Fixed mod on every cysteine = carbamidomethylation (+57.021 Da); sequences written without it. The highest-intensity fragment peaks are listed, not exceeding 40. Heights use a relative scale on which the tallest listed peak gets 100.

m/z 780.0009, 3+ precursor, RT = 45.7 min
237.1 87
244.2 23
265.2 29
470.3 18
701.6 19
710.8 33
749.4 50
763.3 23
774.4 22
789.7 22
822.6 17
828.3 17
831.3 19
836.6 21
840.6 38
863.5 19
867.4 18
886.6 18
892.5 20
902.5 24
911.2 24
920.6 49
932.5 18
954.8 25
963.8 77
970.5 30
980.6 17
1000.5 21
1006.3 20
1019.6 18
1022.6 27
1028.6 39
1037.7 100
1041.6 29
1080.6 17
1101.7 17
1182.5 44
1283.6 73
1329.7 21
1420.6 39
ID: TYFSCTSAHTCTGDGTAMITR
Match probability: 99%
Share of listed intensity explained: 59% | Backbone bonds with an ion: 10 of 20 | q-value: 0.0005 | Taxon: Pogona vitticeps
Marked peaks:
mz,ion
237.1,a2
265.2,b2
710.8,y13²⁺
749.4,y7
774.4,prec-H2O³⁺
789.7,y15²⁺
840.6,y16²⁺
920.6,y17²⁺
963.8,y18²⁺
1022.6,y10
1028.6,y19-H2O²⁺
1037.7,y19²⁺
1182.5,y11
1283.6,y12
1420.6,y13

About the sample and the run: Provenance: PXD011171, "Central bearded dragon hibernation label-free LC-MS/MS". Sampled organism(s): Pogona vitticeps. The protease used was trypsin. These spectra were measured on Orbitrap Fusion Lumos. The fragment scans are low resolution (about ±0.5 m/z).